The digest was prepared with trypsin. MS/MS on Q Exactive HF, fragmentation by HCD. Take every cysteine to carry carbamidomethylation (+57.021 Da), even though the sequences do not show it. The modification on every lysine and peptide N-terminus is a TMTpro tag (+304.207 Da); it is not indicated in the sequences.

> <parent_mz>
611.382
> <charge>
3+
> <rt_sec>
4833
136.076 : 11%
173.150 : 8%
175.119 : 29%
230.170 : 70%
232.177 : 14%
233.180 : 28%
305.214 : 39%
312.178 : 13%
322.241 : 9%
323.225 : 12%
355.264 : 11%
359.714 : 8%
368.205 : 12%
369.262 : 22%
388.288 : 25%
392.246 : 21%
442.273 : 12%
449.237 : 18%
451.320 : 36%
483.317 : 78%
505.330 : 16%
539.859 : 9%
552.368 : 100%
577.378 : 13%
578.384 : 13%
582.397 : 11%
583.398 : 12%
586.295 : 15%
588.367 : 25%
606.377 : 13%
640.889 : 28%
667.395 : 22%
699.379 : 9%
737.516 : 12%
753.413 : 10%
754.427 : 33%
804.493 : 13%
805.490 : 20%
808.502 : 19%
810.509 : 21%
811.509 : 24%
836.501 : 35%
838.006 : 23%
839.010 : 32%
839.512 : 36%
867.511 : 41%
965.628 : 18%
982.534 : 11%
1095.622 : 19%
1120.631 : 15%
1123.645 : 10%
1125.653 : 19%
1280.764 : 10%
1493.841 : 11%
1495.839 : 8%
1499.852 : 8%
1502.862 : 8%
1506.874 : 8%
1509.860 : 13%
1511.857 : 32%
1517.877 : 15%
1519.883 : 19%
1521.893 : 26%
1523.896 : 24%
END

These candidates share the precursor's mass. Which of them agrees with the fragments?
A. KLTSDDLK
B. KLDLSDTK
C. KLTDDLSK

B
b and y ions matched to peaks: 5 for A, 14 for B and 5 for C.

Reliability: 0.99
Annotation:
- 451.320: y1
- 552.368: y2
- 667.395: y3
- 754.427: y4
- 867.511: y5
- 982.534: y6
- 1095.622: y7
- 737.516: b1
- 369.262: b1++
- 965.628: b3
- 483.317: b3++
- 539.859: b4++
- 1280.764: b6
- 640.889: b6++
- 305.214: tag ion